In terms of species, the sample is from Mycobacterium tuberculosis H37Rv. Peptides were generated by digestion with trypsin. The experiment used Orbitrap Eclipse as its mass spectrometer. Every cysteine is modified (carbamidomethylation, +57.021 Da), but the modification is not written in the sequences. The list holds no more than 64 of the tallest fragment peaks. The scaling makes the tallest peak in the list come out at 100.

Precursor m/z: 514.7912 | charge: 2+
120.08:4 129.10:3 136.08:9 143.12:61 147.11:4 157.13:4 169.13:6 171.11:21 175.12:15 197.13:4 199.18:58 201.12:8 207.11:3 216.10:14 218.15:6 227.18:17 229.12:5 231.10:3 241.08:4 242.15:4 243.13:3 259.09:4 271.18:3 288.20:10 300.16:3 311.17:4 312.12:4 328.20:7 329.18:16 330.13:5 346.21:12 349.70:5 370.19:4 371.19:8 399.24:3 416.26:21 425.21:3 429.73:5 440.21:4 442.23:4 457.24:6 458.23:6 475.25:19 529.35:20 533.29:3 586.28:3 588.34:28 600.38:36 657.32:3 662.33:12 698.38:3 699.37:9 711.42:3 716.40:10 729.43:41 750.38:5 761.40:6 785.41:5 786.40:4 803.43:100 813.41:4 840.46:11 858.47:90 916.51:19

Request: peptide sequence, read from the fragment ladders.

At charge 2+, a precursor m/z of 514.7912 gives a neutral mass of 1027.568 Da.

y series, read from the C-terminus, beginning at water plus a proton (19.018):
y1 175.12: +156.10 = R
y2 288.20: +113.08 = L/I
y3 416.26: +128.06 = Q
y4 529.35: +113.09 = L/I
y5 600.38: +71.03 = A
y6 729.43: +129.05 = E
y7 858.47: +129.04 = E
Delta (MH+ - last y): 170.11 = possibly A + V, or G + L/I

Starting from a proton (1.007), the b series reads from the N-terminus:
b2 171.11: +170.10 = possibly A + V, or G + L/I
b3 300.16: +129.05 = E

Combined: (170.10 Da)EEALQLR. These steps give only the mass of each gap. L = Leu or Ile.

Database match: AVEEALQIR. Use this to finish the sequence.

170.10: AV, 170.106 by calculation
Peptide mass: 1027.566 Da (calculated).

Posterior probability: 99%
Peaks accounted for: 143.12 a2, 171.11 b2, 175.12 y1, 201.12 int VE-28, 229.12 int VE, 231.10 int EE-28, 241.08 int EE-18, 242.15 int LQ, 259.09 int EE, 271.18 y2-17, 288.20 y2, 300.16 b3, 312.12 int EEA-18, 330.13 int EEA, 399.24 y3-17, 416.26 y3, 442.23 int EALQ, 529.35 y4, 600.38 y5, 711.42 y6-18, 729.43 y6, 840.46 y7-18, 858.47 y7
Likely also present: LLSQLEQAK (2+), giving 147.11 y1, 218.15 y2, 227.18 b2, 346.21 y3, 475.25 y4, 588.34 y5, 716.40 y6, 803.43 y7, 916.51 y8